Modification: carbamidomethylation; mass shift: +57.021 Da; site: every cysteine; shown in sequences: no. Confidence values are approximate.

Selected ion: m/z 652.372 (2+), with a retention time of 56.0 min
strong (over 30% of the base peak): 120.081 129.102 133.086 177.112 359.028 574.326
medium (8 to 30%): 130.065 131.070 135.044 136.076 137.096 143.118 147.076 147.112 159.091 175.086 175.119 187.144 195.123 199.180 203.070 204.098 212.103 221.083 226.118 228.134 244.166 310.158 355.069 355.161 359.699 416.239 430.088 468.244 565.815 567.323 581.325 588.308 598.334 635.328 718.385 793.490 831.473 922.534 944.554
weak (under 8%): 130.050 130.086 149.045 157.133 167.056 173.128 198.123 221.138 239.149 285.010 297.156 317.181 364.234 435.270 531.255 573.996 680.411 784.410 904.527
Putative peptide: GVPQEIIHLIGQ - 0.99
Monoisotopic mass: 1302.7296 Da
Cleavages seen: 8 of 11
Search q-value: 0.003
Specificity: one end was not made by the enzyme
Order not fixed by the main ion series: G1-V2, P3-Q4, H8-L9
Fragment annotation: a2+ at 129.102, y1-NH3+ at 130.050, y1+ at 147.076, y2+ at 204.098, y3+ at 317.181, y10-NH3++ at 565.815, y5+ at 567.323, y10++ at 574.326, y6+ at 680.411, y7+ at 793.490, y8-H2O+ at 904.527, y8+ at 922.534

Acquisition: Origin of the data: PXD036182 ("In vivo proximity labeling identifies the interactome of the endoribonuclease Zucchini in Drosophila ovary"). The analysed material came from Drosophila melanogaster. For digestion, trypsin was used. Run on Orbitrap Eclipse, fragmented with HCD.